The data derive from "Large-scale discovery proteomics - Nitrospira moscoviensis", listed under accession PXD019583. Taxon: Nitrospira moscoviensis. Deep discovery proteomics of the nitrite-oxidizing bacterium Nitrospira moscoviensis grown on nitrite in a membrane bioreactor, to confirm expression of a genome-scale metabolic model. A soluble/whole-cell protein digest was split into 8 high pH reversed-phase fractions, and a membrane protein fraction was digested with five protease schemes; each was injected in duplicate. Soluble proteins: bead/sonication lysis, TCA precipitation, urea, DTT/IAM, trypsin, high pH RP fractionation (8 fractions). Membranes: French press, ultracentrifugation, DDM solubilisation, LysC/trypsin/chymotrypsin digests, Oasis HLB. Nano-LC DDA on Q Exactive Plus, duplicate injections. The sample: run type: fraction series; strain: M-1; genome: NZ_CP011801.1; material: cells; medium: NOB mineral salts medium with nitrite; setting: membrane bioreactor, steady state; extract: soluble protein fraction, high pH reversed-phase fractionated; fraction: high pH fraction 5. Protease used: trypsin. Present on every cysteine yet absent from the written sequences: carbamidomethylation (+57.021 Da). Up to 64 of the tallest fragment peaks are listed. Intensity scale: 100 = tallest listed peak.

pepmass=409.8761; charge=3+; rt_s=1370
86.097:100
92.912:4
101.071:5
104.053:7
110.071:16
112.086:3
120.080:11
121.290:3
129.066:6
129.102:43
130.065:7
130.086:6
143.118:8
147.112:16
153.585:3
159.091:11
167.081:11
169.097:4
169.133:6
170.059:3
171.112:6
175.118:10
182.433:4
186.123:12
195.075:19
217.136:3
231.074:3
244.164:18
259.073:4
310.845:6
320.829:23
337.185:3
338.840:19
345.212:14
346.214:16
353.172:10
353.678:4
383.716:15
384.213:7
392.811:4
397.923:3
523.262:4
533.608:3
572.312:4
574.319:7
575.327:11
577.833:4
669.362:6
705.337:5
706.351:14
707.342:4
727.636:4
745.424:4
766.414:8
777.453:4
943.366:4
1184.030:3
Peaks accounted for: {"y(1)+": 147.112, "y(2)+": 244.164, "y(5)+": 572.312, "y(6)+": 669.362, "y(7)+": 766.414, "y(7)++": 383.716, "y(1)-H2O+": 129.102, "y(1)-NH3+": 130.086, "b(2)-H2O+": 259.073, "immonium M": 104.053, "immonium W": 159.091}
Interpretation: EM[Oxidation]GKPPAAWPK [99%]
Molecular formula: C56H86N14O15S | Error: -4.3 ppm | Share of listed intensity explained: 25% | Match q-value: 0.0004 | Taxon: Nitrospira moscoviensis | Observed mass: 1226.606 Da | Residues whose order the peaks leave open: E1-K4, A7-W9